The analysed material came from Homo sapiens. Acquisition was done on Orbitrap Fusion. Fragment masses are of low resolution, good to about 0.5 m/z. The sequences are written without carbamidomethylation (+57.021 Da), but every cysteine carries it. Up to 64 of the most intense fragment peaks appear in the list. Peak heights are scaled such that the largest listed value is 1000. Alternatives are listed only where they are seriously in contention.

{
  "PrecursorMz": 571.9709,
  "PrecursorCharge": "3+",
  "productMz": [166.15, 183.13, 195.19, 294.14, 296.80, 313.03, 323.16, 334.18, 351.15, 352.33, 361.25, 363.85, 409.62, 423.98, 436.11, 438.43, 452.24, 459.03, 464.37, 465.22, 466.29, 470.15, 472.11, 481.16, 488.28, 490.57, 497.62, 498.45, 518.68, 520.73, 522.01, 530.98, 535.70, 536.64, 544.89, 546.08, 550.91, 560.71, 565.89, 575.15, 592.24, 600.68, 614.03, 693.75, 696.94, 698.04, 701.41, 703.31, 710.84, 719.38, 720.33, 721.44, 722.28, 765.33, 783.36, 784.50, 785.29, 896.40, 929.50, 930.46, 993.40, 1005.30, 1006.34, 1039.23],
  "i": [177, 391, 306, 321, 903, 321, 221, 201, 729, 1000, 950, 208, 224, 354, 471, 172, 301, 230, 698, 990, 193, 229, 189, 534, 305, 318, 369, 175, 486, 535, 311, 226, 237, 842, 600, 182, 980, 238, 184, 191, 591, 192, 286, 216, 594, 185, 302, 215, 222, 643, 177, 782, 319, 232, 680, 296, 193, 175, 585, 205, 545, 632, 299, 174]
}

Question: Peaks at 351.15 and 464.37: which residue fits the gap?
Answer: The gap comes to 113.22. The residue that fits is leucine or isoleucine (L/I), residue mass 113.08.

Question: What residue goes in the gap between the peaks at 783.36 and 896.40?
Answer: gap=113.04; residue=leucine or isoleucine (L/I); residue mass=113.08

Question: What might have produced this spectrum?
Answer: RGHIKEPLGTHGHM(ox)K [near certain]

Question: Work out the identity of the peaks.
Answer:
- 294.14: y(2)
- 488.28: y(4)
- 783.36: y(7)
- 896.40: y(8)
- 993.40: y(9)
- 497.62: y(9) 2+
- 351.15: b(3)
- 464.37: b(4)
- 592.24: b(5)
- 296.80: b(5) 2+
- 721.44: b(6)
- 361.25: b(6) 2+
- 614.03: b(11) 2+
- 710.84: b(13) 2+
- 470.15: y(4)-H2O
- 334.18: b(3)-NH3
- 703.31: b(6)-H2O
- 323.16: a(3)
- 363.85: y(6) 2+ or b(10) 3+
- 409.62: b(7) 2+ or b(11) 3+
- 722.28: b(6) isotope

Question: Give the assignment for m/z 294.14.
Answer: m/z 294.14 is labelled y(2), which refers to the last 2 residues (MK), charge 1+.

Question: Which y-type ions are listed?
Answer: y2, y4, y7, y8 and y9.

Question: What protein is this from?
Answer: Pre-rRNA-processing protein TSR1 homolog (TSR1, Q2NL82), residues 738 to 752.

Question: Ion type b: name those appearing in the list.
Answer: b3, b4, b5, b6, b11 and b13.